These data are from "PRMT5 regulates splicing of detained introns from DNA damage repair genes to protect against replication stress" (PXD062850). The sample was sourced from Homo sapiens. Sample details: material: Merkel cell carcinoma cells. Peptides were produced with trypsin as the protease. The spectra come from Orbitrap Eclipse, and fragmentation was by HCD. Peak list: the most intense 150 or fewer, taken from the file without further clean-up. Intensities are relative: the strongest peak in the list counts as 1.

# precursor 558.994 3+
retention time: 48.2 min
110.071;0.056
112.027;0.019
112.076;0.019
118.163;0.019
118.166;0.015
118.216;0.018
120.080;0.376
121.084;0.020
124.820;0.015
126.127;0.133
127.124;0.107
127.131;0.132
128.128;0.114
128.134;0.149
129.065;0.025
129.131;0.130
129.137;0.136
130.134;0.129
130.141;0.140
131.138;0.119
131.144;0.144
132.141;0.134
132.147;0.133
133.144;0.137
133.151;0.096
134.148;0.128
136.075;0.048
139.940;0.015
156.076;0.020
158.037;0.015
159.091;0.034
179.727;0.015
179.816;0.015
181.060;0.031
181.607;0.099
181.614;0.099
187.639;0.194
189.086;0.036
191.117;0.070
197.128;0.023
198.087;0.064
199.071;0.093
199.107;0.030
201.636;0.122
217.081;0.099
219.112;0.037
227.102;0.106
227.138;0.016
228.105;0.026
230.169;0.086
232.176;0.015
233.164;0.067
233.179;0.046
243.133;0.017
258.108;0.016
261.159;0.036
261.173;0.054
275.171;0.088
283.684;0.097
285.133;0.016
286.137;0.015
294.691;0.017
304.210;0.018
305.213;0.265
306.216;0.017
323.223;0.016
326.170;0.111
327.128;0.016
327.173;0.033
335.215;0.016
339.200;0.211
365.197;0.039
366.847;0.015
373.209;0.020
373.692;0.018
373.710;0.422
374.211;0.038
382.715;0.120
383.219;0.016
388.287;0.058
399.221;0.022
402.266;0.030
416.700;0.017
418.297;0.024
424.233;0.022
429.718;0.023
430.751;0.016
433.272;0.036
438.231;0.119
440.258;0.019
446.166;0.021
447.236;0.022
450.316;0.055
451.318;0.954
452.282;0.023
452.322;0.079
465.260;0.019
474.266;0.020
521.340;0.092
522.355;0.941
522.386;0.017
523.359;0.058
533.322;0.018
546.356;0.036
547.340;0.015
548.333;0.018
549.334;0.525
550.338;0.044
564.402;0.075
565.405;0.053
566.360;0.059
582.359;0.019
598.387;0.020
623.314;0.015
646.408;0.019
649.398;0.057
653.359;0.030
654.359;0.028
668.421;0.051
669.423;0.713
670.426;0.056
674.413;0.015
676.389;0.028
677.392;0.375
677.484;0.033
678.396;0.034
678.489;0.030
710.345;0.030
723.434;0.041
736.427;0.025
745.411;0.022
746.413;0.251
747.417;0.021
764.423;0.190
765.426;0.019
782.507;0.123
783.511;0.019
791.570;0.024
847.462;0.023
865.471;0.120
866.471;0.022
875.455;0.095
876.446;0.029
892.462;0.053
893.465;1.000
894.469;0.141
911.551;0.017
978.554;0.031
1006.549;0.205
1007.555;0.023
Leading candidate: [TMTpro]-PFQSEIFAK[TMTpro]
Posterior probability: 0.50
Next best: [TMTpro]-PFQSELFAK[TMTpro] (prob. 0.50)
Mass alone cannot separate the I and L versions.
Observed mass: 1673.960 Da
Labelled peaks, taking the likeliest candidate: 451.32 (y1) | 522.36 (y2) | 669.42 (y3) | 335.22 (y3^2) | 782.51 (y4) | 911.55 (y5) | 402.27 (b1) | 549.33 (b2) | 677.39 (b3) | 764.42 (b4) | 893.47 (b5) | 1006.55 (b6) | 746.41 (b4-18) | 875.46 (b5-18) | 876.45 (b5-17) | 521.34 (a2) | 649.40 (a3) | 736.43 (a4) | 865.47 (a5) | 978.55 (a6) | 189.09 (internal SE-28) | 191.12 (internal FA-28) | 199.07 (internal SE-18) | 217.08 (internal SE) | 219.11 (internal FA) | 233.16 (internal IF-28) | 243.13 (internal EI) | 261.16 (internal IF) | 120.08 (imm F) | 305.21 (intact tag) | 126.13 (reporter) | 127.12 (reporter) | 127.13 (reporter) | 128.13 (reporter) | 128.13 (reporter) | 129.13 (reporter) | 129.14 (reporter) | 130.13 (reporter) | 130.14 (reporter) | 131.14 (reporter) | 131.14 (reporter) | 132.14 (reporter) | 132.15 (reporter) | 133.14 (reporter) | 133.15 (reporter) | 134.15 (reporter) | 121.08 (imm F+i) | 306.22 (intact tag+i) | 452.32 (y1+i) | 523.36 (y2+i) | 550.34 (b2+i) | 670.43 (y3+i) | 678.40 (b3+i) | 747.42 (b4-18+i) | 765.43 (b4+i) | 783.51 (y4+i) | 866.47 (a5+i) | 894.47 (b5+i) | 1007.56 (b6+i)